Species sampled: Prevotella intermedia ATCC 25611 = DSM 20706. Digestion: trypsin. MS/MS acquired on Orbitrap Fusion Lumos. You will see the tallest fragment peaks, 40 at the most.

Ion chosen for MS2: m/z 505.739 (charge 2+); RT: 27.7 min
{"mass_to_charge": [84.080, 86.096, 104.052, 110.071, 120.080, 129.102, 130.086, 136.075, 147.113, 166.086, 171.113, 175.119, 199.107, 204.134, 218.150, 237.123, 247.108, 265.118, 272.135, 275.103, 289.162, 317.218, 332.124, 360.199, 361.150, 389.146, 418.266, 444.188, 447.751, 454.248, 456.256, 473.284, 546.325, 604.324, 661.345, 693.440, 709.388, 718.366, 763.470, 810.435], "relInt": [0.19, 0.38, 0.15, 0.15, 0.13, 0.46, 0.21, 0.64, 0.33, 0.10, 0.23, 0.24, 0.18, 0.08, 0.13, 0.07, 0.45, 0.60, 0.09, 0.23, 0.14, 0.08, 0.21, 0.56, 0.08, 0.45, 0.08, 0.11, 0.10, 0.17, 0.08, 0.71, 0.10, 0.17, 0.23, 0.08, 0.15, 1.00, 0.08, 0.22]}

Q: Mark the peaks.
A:
m/z 175.119: y1
m/z 289.162: y2
m/z 360.199: y3
m/z 473.284: y4
m/z 604.324: y5
m/z 661.345: y6
m/z 718.366: y7
m/z 272.135: y2-17
m/z 456.256: y4-17
m/z 275.103: b2-18
m/z 332.124: b3-18
m/z 389.146: b4-18
m/z 265.118: a2
m/z 86.096: imm(L/I)
m/z 104.052: imm(M)
m/z 136.075: imm(Y)

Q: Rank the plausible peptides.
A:
1. EYGGMLANR [very high]

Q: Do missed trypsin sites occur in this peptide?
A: No missed cleavages.